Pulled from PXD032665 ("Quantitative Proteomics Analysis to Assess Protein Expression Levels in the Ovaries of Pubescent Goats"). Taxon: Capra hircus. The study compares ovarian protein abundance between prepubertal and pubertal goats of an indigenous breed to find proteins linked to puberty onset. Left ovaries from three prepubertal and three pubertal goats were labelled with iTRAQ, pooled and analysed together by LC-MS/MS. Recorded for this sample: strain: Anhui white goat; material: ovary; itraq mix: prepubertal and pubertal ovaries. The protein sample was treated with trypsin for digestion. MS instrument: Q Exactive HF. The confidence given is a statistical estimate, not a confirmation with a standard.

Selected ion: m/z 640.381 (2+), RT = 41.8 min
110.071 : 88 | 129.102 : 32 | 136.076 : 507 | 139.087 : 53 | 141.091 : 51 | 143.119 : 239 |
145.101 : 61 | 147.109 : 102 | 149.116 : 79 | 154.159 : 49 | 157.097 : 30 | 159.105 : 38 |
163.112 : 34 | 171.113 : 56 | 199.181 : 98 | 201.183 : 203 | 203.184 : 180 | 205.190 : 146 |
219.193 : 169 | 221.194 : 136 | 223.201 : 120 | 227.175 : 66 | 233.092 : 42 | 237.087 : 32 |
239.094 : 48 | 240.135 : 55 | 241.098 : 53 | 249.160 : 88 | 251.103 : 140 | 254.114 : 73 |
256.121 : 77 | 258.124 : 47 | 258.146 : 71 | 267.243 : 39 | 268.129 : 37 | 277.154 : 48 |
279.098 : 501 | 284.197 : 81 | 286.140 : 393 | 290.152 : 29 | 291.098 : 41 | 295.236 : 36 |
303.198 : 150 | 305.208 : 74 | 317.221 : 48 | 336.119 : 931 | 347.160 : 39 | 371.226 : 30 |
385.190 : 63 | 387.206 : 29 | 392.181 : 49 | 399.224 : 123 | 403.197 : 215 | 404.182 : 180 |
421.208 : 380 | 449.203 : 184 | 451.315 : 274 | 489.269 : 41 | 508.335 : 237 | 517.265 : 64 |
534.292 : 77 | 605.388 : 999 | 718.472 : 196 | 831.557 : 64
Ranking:
1. YDGIILPGK(+304.21), probability 99%
Elemental formula: C53[13C]7H98N13[15N]O16
Intensity explained: 61%
Bond coverage: 7 of 8
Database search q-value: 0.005
Neutral mass: 1278.747 Da
Peak identities:
* 451.315 = y_1
* 508.335 = y_2
* 605.388 = y_3
* 718.472 = y_4
* 831.557 = y_5
* 279.098 = b_2
* 336.119 = b_3
* 449.203 = b_4
* 251.103 = a_2
* 421.208 = a_4
* 143.119 = int GI-CO
* 171.113 = int GI
* 199.181 = int II-CO
* 227.175 = int II
* 284.197 = int GII
* 286.140 = int DGI
* 399.224 = int DGII
* 136.076 = Imm-Y